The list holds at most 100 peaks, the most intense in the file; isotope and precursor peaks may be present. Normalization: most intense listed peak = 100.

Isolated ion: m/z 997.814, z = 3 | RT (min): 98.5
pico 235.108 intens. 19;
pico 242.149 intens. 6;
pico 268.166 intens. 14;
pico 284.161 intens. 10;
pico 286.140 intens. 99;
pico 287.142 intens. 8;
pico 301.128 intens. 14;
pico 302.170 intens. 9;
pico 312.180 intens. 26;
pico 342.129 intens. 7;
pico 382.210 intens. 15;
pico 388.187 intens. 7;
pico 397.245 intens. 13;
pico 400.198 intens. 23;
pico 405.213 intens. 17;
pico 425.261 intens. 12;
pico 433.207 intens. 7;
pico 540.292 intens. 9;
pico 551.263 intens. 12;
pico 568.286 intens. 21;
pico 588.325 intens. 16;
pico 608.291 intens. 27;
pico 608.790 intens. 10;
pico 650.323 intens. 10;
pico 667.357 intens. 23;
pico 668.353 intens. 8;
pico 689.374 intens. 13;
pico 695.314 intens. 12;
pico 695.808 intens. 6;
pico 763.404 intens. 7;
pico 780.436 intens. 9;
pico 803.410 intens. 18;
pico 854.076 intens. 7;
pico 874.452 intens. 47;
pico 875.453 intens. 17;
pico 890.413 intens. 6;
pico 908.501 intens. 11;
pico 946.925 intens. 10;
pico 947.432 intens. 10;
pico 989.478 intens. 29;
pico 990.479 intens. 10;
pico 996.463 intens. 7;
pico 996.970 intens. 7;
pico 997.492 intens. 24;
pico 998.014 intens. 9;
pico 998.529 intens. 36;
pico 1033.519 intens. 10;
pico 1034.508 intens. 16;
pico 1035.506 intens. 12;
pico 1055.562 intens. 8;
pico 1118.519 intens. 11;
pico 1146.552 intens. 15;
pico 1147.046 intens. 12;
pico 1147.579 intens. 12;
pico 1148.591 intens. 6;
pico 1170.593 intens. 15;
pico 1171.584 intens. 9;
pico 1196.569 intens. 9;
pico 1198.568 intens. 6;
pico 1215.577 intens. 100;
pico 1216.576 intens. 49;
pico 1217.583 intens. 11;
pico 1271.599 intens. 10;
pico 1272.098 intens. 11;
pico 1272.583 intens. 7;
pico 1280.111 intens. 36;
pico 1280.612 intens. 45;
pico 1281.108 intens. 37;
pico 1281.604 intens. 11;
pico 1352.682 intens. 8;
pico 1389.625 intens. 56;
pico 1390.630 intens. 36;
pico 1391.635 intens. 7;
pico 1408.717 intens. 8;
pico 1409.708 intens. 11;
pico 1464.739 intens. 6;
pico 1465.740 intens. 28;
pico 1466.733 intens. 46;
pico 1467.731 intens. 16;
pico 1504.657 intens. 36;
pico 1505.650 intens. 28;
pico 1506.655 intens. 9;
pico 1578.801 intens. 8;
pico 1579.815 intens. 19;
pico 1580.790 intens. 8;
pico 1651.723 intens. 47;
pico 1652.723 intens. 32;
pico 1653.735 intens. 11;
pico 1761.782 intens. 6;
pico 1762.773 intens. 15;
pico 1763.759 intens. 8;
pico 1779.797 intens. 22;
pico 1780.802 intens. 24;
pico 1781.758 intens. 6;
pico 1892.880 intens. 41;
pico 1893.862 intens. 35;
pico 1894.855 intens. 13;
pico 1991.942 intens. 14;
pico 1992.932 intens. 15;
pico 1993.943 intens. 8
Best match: GLDFPAVNWVLQFDC[+71.0371]PEDANTYIHR
Conf.: very strong, 99%
Mods: propionamide on C15; Intensity explained: 70%; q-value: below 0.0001; Taxon: Homo sapiens; Precursor neutral mass: 2990.420 Da; Order taken from the database: G1-D3, P5-V7, N8-W9, H24-R25
Peak labels:
242.149 internal LQ
268.166 internal PAV
286.140 b3
287.142 b3 iso1
301.128 internal NW
312.180 y2
342.129 internal PED
382.210 internal PAVN
400.198 internal VNW
405.213 a4
425.261 y3
433.207 b4
568.286 internal PAVNW
588.325 y4
608.291 y10(2+)
608.790 y10(2+) iso1
667.357 internal PAVNWV
689.374 y5
695.314 y11(2+)
803.410 y6
874.452 y7
875.453 y7 iso1
946.925 y15(2+)
947.432 y15(2+) iso1
989.478 y8
990.479 y8 iso1
1118.519 y9
1146.552 y18(2+)
1147.046 y18(2+) iso1
1198.568 y10-17
1215.577 y10
1216.576 y10 iso1
1217.583 y10 iso2
1271.599 y21-17(2+)
1272.098 y21-17(2+) iso1
1280.111 y21(2+)
1280.612 y21(2+) iso1
1281.108 y21(2+) iso2
1281.604 y21(2+) iso3
1389.625 y11
1390.630 y11 iso1
1391.635 y11 iso2
1504.657 y12
1505.650 y12 iso1
1506.655 y12 iso2
1651.723 y13
1652.723 y13 iso1
1653.735 y13 iso2
1761.782 y14-18
1762.773 y14-17
1779.797 y14
1780.802 y14 iso1
1892.880 y15
1991.942 y16
1992.932 y16 iso1
1993.943 y16 iso2

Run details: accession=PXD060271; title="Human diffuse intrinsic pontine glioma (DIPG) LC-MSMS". The sample under study is from Homo sapiens. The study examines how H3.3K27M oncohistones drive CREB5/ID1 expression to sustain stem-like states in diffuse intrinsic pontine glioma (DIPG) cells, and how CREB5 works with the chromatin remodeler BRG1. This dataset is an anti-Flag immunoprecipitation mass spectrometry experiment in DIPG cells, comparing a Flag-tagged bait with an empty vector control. Protein digestion was performed with trypsin. Peptides were fragmented with HCD and the spectra were recorded on Q Exactive HF.